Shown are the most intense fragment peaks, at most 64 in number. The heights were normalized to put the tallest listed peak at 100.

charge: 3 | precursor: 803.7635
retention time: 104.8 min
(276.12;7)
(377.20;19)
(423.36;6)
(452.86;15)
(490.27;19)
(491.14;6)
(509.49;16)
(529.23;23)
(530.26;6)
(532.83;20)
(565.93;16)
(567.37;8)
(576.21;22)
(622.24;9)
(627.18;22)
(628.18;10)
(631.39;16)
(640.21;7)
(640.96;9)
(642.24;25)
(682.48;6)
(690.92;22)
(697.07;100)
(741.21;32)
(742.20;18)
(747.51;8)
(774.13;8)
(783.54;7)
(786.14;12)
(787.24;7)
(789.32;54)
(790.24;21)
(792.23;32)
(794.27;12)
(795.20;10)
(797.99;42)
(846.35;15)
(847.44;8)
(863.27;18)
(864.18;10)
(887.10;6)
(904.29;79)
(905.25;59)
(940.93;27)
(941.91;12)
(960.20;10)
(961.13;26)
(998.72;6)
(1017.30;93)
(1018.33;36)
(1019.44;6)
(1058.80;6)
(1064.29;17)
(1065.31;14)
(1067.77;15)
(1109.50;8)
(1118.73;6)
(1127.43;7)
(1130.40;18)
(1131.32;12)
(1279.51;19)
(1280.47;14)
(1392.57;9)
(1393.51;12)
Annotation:
697.07: b10++
1017.30: y8+
904.29: y7+
905.25: y7+ 13C
789.32: b5+
797.99: p-H2O+++
1018.33: y8+ 13C
741.21: y6+
940.93: y15++
642.24: b4+
529.23: b3+
576.21: b8++
627.18: y5+
790.24: b5+ 13C
377.20: y3+
490.27: y4+
1279.51: b9+
742.20: y6+ 13C
1130.40: y9+
1064.29: b7+
631.39: b9-H2O++
565.93: y9++
1067.77: b16++
452.86: y7++
846.35: b6+
1280.47: b9+ 13C
1065.31: b7+ 13C
1131.32: y9+ 13C
960.20: b14++
628.18: y5+ 13C
1392.57: b10+
847.44: b6+ 13C
640.21: b9++
276.12: y2+
530.26: b3+ 13C
491.14: y4+ 13C
Top hit: (+229.16)-LADLFGW(+31.99)SQLIYNHITTR
Probability: 90%
Molecular formula: C108[13C]4H170N27[15N]O31
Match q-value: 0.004
From protein: Alpha-adducin (Add1, Q9QYC0)
Location: 155-172
Observed mass: 2408.269 Da

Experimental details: Material from Mus musculus was analysed. The study asks how loss of sacsin, the protein mutated in the inherited cerebellar ataxia ARSACS, causes cellular deficits. Sacsin knockout and wild type human SH-SY5Y cells and mouse primary cortical neurons were profiled by proteome, phosphoproteome, kinome and surfaceome analyses. The single run here is a TMT-multiplexed primary neuron proteome search result that combines both genotypes. Digestion enzyme: trypsin. Fragmentation used: CID. Fragment tolerance: 0.5 m/z.